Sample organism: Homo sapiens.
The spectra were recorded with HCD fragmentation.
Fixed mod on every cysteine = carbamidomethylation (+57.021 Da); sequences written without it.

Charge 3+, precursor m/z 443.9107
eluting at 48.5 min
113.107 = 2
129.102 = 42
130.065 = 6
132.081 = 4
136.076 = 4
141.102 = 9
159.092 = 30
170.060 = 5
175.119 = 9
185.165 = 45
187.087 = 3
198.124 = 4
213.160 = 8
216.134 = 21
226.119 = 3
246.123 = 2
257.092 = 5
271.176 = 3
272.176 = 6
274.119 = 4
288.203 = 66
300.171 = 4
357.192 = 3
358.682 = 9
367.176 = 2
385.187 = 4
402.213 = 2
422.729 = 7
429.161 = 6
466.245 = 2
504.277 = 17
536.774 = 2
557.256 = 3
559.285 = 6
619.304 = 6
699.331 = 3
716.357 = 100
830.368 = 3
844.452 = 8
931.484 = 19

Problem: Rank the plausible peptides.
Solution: VLWSKPDTDLR (0.99)

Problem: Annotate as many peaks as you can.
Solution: immonium W at 159.092 | y1+ at 175.119 | a2+ at 185.165 | int SK-H2O at 198.124 | b2+ at 213.160 | int SK at 216.134 | int WS-CO at 246.123 | y2-NH3+ at 271.176 | int LW-CO at 272.176 | int WS at 274.119 | y2+ at 288.203 | int LW at 300.171 | y6++ at 358.682 | int WSK at 402.213 | y7++ at 422.729 | int PDTD at 429.161 | y8++ at 466.245 | y4+ at 504.277 | y9++ at 559.285 | y5+ at 619.304 | y6-NH3+ at 699.331 | y6+ at 716.357 | y7+ at 844.452 | y8+ at 931.484